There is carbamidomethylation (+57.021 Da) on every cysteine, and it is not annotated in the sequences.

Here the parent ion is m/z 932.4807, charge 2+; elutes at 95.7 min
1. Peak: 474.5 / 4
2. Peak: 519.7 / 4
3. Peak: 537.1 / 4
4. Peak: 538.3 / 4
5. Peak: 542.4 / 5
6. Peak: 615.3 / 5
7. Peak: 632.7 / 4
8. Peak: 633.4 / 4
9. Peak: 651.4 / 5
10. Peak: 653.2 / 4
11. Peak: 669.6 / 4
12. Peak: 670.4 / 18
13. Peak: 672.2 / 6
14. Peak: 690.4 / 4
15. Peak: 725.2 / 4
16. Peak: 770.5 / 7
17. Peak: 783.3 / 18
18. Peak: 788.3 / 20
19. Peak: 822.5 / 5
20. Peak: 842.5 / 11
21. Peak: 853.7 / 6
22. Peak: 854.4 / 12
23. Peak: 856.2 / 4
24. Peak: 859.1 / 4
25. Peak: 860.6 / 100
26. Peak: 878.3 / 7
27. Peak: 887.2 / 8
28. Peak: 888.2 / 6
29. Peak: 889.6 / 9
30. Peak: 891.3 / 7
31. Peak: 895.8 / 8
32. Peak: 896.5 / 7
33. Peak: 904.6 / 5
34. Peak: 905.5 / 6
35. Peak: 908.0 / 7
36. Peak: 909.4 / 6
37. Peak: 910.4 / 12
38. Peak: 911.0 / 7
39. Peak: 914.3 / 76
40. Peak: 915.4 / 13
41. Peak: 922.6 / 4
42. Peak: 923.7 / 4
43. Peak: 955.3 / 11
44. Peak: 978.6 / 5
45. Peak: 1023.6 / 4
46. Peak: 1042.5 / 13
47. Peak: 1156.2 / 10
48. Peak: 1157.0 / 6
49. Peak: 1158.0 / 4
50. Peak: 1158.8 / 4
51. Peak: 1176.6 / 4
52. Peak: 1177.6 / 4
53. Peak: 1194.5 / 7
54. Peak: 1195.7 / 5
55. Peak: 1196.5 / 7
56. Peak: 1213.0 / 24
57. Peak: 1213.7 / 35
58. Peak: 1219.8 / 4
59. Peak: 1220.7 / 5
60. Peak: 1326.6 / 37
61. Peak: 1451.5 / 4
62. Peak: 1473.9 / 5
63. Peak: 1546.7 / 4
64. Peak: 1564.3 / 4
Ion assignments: 538.3 = b(5), 542.4 = y(4), 633.4 = b(6)-H2O, 651.4 = b(6), 653.2 = y(5)-NH3, 670.4 = y(5), 690.4 = b(7)-H2O, 783.3 = y(6), 788.3 = y(14)^2, 822.5 = b(8), 854.4 = y(7), 891.3 = b(9)-H2O, 909.4 = b(9), 955.3 = y(8), 1042.5 = y(9), 1176.6 = b(12)-H2O, 1194.5 = b(12), 1196.5 = y(11)-NH3, 1213.7 = y(11), 1326.6 = y(12), 1451.5 = b(14), 1473.9 = y(13), 1546.7 = b(15)-H2O
Best hit: MSATFIGNSTAIQELFK[Label:13C(6)] 0.99
Modified residues: a heavy SILAC label on K17 | Molecular formula: C77[13C]6H132N20O26S | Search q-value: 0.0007 | Observed mass: 1862.947 Da | Order not fixed by the main ion series: M1-A3, G7-N8, L15-K17

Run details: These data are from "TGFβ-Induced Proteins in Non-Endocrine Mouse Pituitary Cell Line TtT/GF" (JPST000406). Organism of origin: Mus musculus. Proteins were cut into peptides with trypsin. Which instrument? LTQ Orbitrap. Fragments were measured at unit resolution, so match them within 0.5 m/z.